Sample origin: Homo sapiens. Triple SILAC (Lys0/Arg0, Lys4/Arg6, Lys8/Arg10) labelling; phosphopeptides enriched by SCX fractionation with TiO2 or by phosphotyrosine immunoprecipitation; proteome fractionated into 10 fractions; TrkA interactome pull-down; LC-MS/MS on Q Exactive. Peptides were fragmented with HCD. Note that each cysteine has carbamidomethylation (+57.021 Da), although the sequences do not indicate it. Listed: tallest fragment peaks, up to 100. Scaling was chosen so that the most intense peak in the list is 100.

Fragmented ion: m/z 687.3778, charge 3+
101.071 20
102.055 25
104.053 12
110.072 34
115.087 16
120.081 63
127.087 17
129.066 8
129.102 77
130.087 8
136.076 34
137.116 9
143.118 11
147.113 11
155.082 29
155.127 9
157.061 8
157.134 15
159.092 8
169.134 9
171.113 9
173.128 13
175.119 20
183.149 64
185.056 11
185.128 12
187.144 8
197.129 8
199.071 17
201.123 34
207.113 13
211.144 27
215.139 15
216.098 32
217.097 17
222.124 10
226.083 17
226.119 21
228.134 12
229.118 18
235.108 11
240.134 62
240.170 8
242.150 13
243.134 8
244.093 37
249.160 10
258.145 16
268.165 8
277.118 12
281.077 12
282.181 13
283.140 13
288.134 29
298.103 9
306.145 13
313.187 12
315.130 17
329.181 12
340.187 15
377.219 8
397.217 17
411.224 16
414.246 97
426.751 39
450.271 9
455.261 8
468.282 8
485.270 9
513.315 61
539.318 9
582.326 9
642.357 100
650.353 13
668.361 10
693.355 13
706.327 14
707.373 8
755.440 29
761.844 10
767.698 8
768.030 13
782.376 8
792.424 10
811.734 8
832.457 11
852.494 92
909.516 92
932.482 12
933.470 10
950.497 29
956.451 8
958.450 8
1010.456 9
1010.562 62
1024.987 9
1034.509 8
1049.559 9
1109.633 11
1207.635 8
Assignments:
175.119  y1
414.246  y4
513.315  y5
642.357  y6
755.440  y7
852.494  y8
426.751  y8^2+
909.516  y9
455.261  y9^2+
1010.562  y10
1109.633  y11
258.145  b2
468.282  b4
539.318  b5
668.361  b6
950.497  b9
1049.559  b10
1207.635  b12
397.217  y4-NH3
240.134  b2-H2O
450.271  b4-H2O
650.353  b6-H2O
707.373  b7-H2O
932.482  b9-H2O
933.470  b9-NH3
102.055  a1
127.087  int(GP-CO)
155.082  int(GP)
157.134  int(LA-CO)
169.134  int(VP-CO)
173.128  int(VT-CO)
183.149  int(PL-CO)
185.128  int(LA)
197.129  int(VP)
201.123  int(VT)
211.144  int(PL)
215.139  int(IE-CO)
226.119  int(PQ)
228.134  int(QV)
229.118  int(EV)
243.134  int(IE)
268.165  int(GPI)
282.181  int(PLA)
283.140  int(GPQ)
329.181  int(QVT)
340.187  int(PIE)
411.224  int(PLAE)
101.071  Imm-Q
Candidate peptides: {"EKPLAEGPQVTGPIEVPAAR isolated at M+1": "good, 90%"}
Elemental formula: C91H151N25O29; Matched intensity: 61%; Species: Homo sapiens; Measured neutral mass: 2059.112 Da (M+1 peak)